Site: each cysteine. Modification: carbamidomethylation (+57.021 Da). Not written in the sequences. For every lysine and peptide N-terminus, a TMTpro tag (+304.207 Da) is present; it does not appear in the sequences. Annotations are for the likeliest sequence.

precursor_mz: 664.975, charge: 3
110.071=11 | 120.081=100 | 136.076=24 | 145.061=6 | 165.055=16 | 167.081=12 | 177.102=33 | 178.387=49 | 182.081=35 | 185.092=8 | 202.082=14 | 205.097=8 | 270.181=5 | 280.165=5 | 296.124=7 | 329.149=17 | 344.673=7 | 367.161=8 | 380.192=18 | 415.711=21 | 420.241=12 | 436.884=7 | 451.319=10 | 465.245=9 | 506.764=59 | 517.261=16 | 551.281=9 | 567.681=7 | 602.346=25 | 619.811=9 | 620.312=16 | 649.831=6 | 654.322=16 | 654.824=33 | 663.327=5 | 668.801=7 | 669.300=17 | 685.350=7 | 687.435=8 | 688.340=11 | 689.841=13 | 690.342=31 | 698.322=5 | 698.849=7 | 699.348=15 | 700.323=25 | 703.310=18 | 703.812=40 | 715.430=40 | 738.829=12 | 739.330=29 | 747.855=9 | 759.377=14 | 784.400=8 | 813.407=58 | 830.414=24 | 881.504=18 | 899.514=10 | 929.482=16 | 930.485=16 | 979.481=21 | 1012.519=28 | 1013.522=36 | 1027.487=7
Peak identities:
182.081: y1 +Y
329.149: y2 +F
420.241: b1 +D
551.281: b2 +M
688.340: b3 +H
344.673: b3++
759.377: b4 +A
380.192: b4++
830.414: b5 +A
415.711: b5++
929.482: b6 +V
465.245: b6++
668.801: b9++ +T(+79.97)PE
1012.519: b7-H3PO4
506.764: b7-H3PO4++
619.811: b9-H3PO4++
663.327: b10-H3PO4++
703.310: b10-H2O++
698.849: b11-H3PO4++
738.829: b11-H2O++
177.102: internal GF-CO
205.097: internal GF
110.071: H immonium
120.081: F immonium
136.076: Y immonium
930.485: b6 isotope
Sequences that fit:
  DMHAAVT(+79.97)PESAIGFY | confident
Chemical formula: C80[13C]7H131N18[15N]2O29PS; Calculated mass: 1991.9025 Da; Matched intensity: 44%; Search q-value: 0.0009; Species: Mus musculus; Observed mass: 1991.903 Da; Residues whose order the peaks leave open: T7-E9, S10-G13

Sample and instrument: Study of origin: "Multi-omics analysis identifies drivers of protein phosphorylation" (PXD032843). The sample derives from Mus musculus. Recorded for this sample: strain: Collaborative Cross strains (mixed in multiplex); material: kidney; treatment: fasted 6 hours; extract: Fe-NTA phosphopeptide enrichment; multiplexed samples: male and female mice of 58 Collaborative Cross strains plus pooled reference. Cleaved with trypsin. MS/MS fragmentation: HCD.